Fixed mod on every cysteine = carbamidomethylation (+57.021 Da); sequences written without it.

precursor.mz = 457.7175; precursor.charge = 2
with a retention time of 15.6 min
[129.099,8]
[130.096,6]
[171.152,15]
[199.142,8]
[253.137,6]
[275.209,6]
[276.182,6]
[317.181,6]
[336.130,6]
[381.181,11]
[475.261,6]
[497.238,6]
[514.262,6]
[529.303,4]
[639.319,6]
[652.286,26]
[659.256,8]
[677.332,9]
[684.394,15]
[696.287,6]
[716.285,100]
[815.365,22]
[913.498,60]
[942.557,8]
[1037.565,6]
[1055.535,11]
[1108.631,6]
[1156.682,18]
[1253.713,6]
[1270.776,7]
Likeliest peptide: VVGYDM[+15.9949]SK - 90%
Modifications: oxidation on M6; Theoretical neutral mass: 913.4215 Da; Precursor mass error: -1.2 ppm; Matched intensity: 39%; Cleavages seen: 3 of 7; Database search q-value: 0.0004; Organism: Mus musculus; Observed mass: 913.420 Da; Residues whose order the peaks leave open: G3-D5, M6-K8
Matched peaks: a2 (171.152), b2 (199.142), y3-CH4SO (317.181), y3 (381.181), y6 (716.285), y7 (815.365)

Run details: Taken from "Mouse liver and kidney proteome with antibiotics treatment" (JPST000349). The sample material stems from Mus musculus. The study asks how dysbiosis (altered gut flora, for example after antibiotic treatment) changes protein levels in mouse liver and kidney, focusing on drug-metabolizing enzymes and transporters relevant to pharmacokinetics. Sample conditions: material: liver. Proteins were digested with trypsin. The measurements were made on TripleTOF 5600.